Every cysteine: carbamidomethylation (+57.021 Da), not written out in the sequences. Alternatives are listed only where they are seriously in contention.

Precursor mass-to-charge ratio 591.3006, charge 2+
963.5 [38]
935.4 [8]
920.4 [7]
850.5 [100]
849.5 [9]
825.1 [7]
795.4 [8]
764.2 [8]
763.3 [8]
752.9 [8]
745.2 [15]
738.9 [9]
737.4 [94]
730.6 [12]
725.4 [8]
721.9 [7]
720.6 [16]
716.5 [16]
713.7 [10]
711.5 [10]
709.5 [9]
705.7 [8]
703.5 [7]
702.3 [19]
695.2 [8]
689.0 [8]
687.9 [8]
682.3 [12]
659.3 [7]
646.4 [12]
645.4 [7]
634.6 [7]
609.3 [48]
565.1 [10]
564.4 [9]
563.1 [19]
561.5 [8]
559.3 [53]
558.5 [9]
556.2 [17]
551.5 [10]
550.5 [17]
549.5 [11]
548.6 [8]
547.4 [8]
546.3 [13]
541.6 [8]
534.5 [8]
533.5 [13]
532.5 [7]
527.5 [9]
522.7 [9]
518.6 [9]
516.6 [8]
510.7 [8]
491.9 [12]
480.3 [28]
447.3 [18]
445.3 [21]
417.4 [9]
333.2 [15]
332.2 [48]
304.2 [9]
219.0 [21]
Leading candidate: M(+15.99)ALLQEFASR
Posterior probability: 0.99
Modified residues: oxidation on M1; Error: -3.7 ppm; Bonds covered: 7 of 9; Observed mass: 1180.587 Da
Fragment assignments:
ion	m/z
b2	219.0
a3	304.2
b3	332.2
y3	333.2
b4	445.3
y4	480.3
y5	609.3
b6	702.3
b6 iso1	703.5
y6	737.4
b7	849.5
y7	850.5
b8	920.4
y8	963.5

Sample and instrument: The study covers Mus musculus and Rattus norvegicus. Sample details: method: Orbitrap Elite, nanoLC-MS/MS, CID top-10, positive; genotype: wild type; treatment: affinity purification with anti-GluA1-4 antibody mix. The protease here was trypsin. Ion dissociation was performed by CID. Fragment tolerance: 0.5 m/z.